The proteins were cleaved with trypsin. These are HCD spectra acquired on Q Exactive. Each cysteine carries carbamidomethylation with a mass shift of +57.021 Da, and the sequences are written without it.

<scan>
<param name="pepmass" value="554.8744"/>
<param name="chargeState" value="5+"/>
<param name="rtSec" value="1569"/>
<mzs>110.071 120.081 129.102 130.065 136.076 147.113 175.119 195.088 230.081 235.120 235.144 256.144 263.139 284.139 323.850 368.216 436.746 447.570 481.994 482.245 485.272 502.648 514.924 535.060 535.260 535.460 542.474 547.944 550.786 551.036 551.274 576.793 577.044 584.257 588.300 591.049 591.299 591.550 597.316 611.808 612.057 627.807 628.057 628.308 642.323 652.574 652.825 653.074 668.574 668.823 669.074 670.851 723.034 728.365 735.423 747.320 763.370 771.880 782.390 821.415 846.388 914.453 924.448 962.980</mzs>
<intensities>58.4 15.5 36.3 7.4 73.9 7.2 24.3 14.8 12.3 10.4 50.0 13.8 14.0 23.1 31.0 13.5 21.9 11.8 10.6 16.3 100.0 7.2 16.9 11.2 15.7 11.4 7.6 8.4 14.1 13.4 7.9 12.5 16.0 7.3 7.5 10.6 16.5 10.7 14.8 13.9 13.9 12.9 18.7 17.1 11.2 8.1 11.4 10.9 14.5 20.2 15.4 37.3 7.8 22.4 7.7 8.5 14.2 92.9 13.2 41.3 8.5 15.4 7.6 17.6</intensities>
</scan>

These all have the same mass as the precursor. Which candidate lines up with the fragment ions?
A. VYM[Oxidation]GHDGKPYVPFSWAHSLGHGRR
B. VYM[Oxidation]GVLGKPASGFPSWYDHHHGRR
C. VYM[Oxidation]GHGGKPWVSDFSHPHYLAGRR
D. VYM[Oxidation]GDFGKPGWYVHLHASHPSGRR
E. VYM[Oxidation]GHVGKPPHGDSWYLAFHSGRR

Answer: C, VYM[Oxidation]GHGGKPWVSDFSHPHYLAGRR. The b and y ions that match come to 3 for A, 3 for B, 20 for C, 2 for D and 4 for E.

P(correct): 99%
Assigned peaks:
- imm H, 110.07
- imm F, 120.08
- imm Y, 136.08
- y1, 175.12
- internal GH, 195.09
- internal HP, 235.12
- a2, 235.14
- internal PW-28, 256.14
- b2, 263.14
- internal PW, 284.14
- y8(3+), 323.85
- y6(2+), 368.22
- y7(2+), 436.75
- y11(3+), 447.57
- y8(2+), 485.27
- y13(3+), 514.92
- y23(5+), 535.06
- y23(5+) M+1, 535.26
- y23(5+) M+2, 535.46
- y14(3+), 547.94
- parent-18(5+), 551.27
- y10(2+), 597.32
- y16(3+), 642.32
- y11(2+), 670.85
- y19(3+), 723.03
- y12(2+), 728.37
- y6, 735.42
- y13-17(2+), 763.37
- y13(2+), 771.88
- b8-64, 782.39
- y14(2+), 821.42
- b8, 846.39
- y15(2+), 914.45
- y16(2+), 962.98